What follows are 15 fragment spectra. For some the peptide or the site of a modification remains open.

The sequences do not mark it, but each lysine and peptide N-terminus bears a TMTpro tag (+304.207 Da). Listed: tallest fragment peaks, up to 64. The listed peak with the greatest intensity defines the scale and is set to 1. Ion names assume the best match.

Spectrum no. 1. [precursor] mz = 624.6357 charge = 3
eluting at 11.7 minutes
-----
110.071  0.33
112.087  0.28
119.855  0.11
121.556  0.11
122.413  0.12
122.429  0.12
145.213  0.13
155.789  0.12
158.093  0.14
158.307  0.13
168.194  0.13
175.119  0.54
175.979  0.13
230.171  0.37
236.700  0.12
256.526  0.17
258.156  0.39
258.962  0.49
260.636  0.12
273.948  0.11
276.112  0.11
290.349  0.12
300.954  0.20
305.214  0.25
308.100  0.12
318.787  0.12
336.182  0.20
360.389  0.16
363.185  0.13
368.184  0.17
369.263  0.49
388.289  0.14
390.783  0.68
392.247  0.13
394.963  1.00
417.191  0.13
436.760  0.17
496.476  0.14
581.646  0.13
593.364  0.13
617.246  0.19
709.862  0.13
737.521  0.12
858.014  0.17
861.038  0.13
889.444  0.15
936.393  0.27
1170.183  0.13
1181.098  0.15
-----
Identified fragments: -
Proposed peptide: no peptide assigned

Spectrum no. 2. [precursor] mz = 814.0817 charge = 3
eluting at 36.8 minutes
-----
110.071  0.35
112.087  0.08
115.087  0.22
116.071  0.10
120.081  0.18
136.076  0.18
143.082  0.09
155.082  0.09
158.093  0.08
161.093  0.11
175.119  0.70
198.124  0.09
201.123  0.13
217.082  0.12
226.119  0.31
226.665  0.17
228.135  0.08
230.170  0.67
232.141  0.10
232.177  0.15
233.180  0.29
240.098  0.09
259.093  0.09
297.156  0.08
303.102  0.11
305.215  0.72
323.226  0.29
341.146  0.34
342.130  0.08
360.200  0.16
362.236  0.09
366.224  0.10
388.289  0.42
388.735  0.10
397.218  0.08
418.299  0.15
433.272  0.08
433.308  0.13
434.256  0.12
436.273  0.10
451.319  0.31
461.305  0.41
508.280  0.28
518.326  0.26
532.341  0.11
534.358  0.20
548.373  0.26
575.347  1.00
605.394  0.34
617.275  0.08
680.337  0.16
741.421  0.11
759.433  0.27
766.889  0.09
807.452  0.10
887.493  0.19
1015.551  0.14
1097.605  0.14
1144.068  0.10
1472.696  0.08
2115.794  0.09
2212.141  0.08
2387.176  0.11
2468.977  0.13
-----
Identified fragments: -
Proposed peptide: none found

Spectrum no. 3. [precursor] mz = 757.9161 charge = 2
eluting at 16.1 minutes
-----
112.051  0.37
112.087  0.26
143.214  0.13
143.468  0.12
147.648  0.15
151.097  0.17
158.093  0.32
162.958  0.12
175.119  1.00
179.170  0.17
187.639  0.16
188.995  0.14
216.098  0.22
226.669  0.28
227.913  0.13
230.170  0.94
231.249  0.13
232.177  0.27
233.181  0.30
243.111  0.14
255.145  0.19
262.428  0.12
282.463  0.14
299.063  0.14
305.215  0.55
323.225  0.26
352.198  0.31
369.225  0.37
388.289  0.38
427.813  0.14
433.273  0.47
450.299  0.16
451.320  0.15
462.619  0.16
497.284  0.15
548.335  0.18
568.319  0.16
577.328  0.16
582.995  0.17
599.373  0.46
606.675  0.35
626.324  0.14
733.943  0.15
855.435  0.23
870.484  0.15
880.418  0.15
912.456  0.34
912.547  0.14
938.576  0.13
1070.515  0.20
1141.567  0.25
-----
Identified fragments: -
Proposed peptide: no peptide assigned

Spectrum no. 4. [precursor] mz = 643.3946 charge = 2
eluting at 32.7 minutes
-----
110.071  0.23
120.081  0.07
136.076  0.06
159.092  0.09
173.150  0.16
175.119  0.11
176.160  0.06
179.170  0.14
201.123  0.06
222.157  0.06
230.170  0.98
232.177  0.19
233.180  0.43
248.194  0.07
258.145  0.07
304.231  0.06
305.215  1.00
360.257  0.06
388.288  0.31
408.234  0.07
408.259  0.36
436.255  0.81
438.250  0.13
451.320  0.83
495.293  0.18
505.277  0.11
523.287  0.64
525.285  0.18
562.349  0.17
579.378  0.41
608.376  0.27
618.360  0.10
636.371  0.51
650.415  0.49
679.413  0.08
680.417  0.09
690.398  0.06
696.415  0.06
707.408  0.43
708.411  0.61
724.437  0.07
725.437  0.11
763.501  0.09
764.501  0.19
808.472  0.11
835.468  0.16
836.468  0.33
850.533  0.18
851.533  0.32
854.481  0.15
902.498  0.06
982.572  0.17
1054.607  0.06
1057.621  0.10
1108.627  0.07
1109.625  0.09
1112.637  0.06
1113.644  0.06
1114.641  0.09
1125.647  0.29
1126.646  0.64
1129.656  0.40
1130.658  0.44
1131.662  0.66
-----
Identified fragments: -
Proposed peptide: no confident match

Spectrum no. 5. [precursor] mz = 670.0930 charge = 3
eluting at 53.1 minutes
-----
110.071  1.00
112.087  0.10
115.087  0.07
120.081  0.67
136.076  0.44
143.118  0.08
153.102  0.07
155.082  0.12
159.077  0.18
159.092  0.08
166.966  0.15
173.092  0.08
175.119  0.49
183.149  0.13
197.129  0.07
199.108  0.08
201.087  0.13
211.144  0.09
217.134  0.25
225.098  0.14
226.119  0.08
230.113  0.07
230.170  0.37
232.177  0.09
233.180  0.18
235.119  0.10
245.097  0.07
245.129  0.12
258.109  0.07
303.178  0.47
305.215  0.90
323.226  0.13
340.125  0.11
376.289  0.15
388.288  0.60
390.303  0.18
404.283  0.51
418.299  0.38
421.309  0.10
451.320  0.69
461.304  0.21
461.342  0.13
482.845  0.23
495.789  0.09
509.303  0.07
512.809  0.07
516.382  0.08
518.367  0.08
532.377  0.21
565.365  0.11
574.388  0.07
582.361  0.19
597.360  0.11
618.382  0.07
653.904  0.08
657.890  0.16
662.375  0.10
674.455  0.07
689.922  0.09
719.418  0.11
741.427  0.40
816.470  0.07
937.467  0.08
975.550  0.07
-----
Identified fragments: -
Proposed peptide: unknown

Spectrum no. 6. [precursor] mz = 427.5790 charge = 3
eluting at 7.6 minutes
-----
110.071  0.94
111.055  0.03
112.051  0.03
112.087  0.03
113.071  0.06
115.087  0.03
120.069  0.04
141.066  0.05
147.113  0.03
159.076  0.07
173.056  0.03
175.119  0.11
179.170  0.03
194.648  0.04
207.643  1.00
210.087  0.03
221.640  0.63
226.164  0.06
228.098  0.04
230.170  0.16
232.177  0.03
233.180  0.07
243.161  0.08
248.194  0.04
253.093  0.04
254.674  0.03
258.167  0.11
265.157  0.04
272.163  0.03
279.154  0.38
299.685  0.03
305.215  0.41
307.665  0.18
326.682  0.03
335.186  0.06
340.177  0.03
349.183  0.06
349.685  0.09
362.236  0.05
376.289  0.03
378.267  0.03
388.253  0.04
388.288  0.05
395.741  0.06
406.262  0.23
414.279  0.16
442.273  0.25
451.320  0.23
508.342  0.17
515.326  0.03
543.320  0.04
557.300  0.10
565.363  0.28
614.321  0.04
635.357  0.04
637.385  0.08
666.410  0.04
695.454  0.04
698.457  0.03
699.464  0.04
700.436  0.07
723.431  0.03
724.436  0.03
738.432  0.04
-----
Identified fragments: -
Proposed peptide: no peptide assigned

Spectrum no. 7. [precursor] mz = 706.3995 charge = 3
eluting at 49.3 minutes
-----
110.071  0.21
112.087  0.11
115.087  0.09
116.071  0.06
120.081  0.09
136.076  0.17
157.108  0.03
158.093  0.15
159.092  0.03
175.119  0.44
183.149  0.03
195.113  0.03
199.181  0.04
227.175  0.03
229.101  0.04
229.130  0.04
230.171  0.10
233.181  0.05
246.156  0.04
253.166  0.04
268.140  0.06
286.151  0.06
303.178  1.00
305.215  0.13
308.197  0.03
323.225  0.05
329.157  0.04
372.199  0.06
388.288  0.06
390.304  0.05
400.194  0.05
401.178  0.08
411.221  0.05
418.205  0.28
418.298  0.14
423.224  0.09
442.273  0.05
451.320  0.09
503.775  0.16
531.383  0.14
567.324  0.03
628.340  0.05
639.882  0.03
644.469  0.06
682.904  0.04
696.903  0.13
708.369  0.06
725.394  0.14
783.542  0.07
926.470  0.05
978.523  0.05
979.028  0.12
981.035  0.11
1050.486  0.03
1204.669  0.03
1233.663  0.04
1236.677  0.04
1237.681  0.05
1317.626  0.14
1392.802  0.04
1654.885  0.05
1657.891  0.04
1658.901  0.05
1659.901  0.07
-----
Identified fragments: -
Proposed peptide: not identified

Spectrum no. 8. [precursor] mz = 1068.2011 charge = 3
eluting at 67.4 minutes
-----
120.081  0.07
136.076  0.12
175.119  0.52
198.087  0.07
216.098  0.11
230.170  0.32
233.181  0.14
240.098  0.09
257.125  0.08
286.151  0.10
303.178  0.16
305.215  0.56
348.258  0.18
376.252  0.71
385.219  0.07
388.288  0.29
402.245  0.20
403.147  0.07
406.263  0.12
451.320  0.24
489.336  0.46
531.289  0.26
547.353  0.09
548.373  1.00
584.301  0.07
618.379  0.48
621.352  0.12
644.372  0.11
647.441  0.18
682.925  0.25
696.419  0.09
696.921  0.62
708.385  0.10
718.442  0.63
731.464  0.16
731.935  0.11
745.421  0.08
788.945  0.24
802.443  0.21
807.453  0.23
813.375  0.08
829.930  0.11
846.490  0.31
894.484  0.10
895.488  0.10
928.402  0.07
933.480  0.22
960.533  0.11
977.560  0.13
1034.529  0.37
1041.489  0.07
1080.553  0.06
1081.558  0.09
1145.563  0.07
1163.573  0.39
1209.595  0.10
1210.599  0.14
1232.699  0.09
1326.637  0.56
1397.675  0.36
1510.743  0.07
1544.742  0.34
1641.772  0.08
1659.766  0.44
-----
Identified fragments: -
Proposed peptide: no reliable match

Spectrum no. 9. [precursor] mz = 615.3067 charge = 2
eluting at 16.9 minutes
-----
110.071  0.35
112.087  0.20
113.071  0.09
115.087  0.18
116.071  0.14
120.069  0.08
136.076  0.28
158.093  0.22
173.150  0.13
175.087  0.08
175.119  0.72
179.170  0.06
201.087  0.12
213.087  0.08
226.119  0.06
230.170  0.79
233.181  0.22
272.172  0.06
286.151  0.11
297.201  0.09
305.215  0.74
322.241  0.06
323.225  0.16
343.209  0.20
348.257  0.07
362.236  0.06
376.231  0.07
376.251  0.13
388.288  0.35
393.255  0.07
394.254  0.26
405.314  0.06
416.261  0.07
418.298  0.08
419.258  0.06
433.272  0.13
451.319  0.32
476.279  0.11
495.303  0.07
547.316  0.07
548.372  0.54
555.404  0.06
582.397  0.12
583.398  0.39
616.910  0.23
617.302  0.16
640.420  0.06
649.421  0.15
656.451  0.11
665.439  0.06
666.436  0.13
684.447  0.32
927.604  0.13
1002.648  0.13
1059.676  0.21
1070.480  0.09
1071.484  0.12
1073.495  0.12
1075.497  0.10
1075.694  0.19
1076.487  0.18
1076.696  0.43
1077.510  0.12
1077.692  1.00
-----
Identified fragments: -
Proposed peptide: unassigned

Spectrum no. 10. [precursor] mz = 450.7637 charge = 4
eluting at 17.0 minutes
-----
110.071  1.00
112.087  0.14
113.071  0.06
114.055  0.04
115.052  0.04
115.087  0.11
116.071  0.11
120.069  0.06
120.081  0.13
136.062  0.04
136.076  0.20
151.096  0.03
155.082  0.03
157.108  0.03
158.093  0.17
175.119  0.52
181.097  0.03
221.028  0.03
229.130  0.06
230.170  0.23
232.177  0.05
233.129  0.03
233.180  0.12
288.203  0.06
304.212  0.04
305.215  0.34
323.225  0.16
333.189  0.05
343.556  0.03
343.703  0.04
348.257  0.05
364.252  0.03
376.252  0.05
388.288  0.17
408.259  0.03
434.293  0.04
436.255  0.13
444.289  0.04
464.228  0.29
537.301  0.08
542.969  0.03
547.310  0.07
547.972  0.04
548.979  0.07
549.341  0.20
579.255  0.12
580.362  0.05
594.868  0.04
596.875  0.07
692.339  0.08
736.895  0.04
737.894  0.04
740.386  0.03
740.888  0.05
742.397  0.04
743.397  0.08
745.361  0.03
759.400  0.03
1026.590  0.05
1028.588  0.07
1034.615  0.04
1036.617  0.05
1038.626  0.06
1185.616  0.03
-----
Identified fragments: immonium R-NH3 = 112.087, y1-H2O = 157.108, y1-NH3 = 158.093, y1 = 175.119, y2-NH3 = 229.130, intact tag = 305.215, y3 = 333.189, y4 = 464.228, y5 = 579.255, y6 = 692.339
Proposed peptide: RSQKLDMSAR (95%)
Explained intensity: 29%
Cleavages seen: 5 of 9
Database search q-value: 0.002

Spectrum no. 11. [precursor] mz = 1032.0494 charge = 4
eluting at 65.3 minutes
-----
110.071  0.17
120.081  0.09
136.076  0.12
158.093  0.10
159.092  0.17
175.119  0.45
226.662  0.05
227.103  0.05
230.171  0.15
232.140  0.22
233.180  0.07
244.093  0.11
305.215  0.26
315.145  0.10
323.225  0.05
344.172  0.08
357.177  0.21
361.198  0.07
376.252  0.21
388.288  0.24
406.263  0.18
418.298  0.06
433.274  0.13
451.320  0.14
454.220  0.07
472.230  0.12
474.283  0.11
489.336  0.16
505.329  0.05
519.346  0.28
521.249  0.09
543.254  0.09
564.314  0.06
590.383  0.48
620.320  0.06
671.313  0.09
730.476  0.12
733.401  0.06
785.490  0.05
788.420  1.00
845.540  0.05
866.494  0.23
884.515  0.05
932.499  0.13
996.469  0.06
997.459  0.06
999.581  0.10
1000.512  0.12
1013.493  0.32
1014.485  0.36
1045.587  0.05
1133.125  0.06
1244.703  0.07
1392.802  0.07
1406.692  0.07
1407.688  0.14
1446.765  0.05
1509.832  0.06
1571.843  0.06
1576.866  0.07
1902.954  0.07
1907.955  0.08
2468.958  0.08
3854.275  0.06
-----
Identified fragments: -
Proposed peptide: no peptide assigned

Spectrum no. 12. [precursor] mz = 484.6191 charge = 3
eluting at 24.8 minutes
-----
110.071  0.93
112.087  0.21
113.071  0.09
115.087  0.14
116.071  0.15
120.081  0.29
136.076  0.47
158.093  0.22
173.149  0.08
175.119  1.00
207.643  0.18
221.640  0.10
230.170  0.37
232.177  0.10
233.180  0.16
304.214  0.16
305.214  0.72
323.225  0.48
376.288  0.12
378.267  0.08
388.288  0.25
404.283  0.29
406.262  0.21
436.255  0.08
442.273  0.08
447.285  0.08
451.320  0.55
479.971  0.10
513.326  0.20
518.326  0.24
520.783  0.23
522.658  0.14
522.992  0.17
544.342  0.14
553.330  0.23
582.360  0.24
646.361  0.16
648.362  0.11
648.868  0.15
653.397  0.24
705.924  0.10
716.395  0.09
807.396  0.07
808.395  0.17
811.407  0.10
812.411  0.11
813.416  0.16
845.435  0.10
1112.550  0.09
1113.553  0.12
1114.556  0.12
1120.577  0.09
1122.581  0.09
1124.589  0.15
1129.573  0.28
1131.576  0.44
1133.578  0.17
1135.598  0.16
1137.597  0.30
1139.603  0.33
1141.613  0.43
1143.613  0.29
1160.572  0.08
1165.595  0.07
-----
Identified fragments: -
Proposed peptide: no reliable match

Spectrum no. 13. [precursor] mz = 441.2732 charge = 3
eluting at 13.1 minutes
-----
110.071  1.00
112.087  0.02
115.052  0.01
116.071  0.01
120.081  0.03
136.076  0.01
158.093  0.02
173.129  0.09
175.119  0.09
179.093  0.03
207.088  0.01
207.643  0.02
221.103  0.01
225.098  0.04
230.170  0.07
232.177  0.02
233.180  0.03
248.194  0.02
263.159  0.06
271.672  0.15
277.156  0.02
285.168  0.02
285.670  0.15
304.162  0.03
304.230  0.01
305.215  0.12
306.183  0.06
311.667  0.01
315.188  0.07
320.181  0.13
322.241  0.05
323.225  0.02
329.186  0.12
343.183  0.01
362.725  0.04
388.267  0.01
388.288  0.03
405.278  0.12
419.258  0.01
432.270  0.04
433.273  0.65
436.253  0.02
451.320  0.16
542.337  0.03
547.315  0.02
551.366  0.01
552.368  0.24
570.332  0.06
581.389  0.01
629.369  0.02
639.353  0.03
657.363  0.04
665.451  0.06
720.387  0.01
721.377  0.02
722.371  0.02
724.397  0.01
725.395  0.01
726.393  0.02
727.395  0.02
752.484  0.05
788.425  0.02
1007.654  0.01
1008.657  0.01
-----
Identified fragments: -
Proposed peptide: no reliable match

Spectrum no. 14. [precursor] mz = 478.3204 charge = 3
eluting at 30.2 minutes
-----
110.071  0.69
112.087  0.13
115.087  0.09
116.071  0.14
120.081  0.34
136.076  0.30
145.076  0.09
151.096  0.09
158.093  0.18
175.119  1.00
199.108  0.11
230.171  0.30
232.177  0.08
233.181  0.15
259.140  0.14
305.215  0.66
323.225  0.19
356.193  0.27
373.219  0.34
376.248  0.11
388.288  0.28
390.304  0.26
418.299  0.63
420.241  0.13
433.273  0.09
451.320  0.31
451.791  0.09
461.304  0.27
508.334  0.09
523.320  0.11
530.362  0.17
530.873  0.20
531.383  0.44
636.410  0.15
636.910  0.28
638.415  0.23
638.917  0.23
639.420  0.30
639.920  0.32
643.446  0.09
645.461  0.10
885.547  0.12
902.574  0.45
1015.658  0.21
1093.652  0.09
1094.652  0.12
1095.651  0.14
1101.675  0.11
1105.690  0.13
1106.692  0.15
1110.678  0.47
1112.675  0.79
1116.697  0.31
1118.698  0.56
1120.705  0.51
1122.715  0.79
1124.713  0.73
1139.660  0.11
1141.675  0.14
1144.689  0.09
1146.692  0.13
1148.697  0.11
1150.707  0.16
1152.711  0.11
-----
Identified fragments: immonium R-NH3 = 112.087, y1-NH3 = 158.093, y1 = 175.119, y2-NH3 = 259.140, intact tag = 305.215, y3-NH3 = 356.193, y3 = 373.219, a1 = 390.304, b1 = 418.299, y5(2+) = 451.791, y6(2+) = 508.334, b4(2+) = 530.873, b2 = 531.383, internal LPK = 643.446, y5-NH3 = 885.547, y5 = 902.574, y6 = 1015.658
Proposed peptide: ILPKPTR (50%) or anything else (50%)

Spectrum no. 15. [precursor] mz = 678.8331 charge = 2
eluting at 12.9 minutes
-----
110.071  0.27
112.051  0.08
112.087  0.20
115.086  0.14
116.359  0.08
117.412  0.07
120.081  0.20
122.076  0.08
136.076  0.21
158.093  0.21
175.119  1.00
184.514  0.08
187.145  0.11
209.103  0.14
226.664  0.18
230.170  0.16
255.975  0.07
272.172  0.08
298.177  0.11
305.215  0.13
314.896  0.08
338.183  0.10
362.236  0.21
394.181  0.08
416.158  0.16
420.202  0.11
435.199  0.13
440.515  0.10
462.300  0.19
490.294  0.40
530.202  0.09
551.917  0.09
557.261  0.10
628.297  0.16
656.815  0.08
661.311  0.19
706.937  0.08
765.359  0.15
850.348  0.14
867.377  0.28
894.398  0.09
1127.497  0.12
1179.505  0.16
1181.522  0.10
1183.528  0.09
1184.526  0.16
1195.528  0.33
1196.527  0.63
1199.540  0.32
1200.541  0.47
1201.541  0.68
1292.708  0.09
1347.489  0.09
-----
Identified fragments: immonium R-NH3 = 112.087, immonium Y = 136.076, y1-NH3 = 158.093, y1 = 175.119, intact tag = 305.215, y2 = 338.183, b1 = 362.236, internal QPCS = 416.158, y3-NH3 = 435.199, a2 = 462.300, b2 = 490.294, internal PCSQN = 530.202, y7-NH3 = 850.348, y7 = 867.377
Proposed peptide: GQPCSQNYR (65%) or anything else (35%)

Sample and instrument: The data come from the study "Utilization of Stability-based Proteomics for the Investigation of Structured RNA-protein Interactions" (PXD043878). The sample was taken from Homo sapiens. Experimental condition: strain: LNCaP; material: nuclear lysate. Digestion: trypsin. Data were collected with HCD fragmentation on Orbitrap Exploris 480.